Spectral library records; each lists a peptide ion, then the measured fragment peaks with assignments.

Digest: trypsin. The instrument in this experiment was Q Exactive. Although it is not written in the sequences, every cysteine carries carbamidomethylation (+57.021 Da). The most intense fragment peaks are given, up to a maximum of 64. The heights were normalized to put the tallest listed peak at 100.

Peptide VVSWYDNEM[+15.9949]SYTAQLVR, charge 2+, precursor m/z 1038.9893
(159.091, 55) <Imm-W>
(171.148, 35) <a_2>
(175.118, 47) <y_1>
(199.143, 33) <b_2>
(246.122, 28) <internal SW-28>
(274.117, 74) <internal SW>
(274.186, 14) <y_2>
(286.174, 27) <b_3>
(387.269, 27) <y_3>
(437.179, 13) <internal SWY>
(454.244, 14) <b_4-18>
(515.328, 21) <y_4>
(586.365, 25) <y_5>
(687.414, 41) <y_6>
(803.358, 26) <y_13^2>
(803.860, 39) <y_13^2 13C>
(850.473, 13) <y_7>
(937.502, 42) <y_8>
(1213.582, 17) <y_10>
(1328.625, 6)
(1378.659, 43) <y_12-64>
(1379.652, 44) <y_12-64 13C>
(1442.651, 100) <y_12>
(1541.706, 7) <y_13-64>
(1542.730, 16)
(1605.707, 25) <y_13>
(1606.720, 53)
Posterior probability: 0.98

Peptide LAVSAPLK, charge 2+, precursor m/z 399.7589
(143.117, 5) <internal AV-28>
(147.112, 16) <y_1>
(157.133, 68) <a_2>
(171.112, 4) <internal AV>
(175.118, 13)
(183.148, 11) <internal PL-28>
(185.127, 52) <b_2>
(185.163, 9)
(211.143, 8) <internal PL>
(260.195, 4) <y_2>
(339.238, 2) <y_3-18>
(357.247, 93) <y_3>
(428.284, 19) <y_4>
(430.275, 6)
(515.316, 55) <y_5>
(558.332, 5)
(614.384, 100) <y_6>
(650.358, 9)
(685.420, 66) <y_7>
Posterior probability: 0.99